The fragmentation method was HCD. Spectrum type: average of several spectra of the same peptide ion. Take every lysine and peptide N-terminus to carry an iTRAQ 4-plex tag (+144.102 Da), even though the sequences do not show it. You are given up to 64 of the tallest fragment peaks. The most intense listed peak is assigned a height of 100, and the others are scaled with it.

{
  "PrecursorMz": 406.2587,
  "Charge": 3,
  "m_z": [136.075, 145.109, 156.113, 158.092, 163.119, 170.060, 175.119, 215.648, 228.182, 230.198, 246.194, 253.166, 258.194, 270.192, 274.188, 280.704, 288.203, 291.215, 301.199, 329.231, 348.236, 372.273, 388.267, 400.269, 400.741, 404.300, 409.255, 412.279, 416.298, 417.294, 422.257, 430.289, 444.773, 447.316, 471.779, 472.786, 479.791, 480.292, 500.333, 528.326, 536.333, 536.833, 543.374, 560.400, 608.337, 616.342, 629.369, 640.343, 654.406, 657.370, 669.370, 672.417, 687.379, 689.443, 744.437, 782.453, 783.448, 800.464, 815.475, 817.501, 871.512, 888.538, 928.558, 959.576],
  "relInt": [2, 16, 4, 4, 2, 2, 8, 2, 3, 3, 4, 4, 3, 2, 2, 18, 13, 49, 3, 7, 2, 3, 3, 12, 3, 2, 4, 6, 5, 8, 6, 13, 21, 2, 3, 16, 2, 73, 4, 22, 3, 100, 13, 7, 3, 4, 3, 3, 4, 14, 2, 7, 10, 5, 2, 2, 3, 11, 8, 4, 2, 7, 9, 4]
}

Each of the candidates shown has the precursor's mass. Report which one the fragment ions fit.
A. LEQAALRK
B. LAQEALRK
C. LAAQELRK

C, which is LAAQELRK.

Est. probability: 0.99
Annotated peaks:
| m/z | ion |
|---|---|
| 480.292 | y7^2+ |
| 291.215 | y1 |
| 528.326 | b4 |
| 444.773 | y6^2+ |
| 280.704 | y3^2+ |
| 145.109 | intact tag |
| 657.370 | b5 |
| 430.289 | y2-17 |
| 543.374 | y3-17 |
| 400.269 | b3 |
| 672.417 | y4-17 |
| 888.538 | y6 |
| 560.400 | y3 |
| 329.231 | b2 |
| 689.443 | y4 |
| 409.255 | y5^2+ |
| 817.501 | y5 |
| 959.576 | y7 |
| 500.333 | a4 |
| 258.194 | b1 |
| 640.343 | b5-17 |
| 372.273 | a3 |
| 400.741 | y5-17^2+ |
| 629.369 | a5 |
| 230.198 | a1 |
| 471.779 | y7-17^2+ |
| 871.512 | y6-17 |
| 447.316 | y2 |
| 274.188 | y1-17 |
| 270.192 | internal LR |
| 215.648 | y2-17^2+ |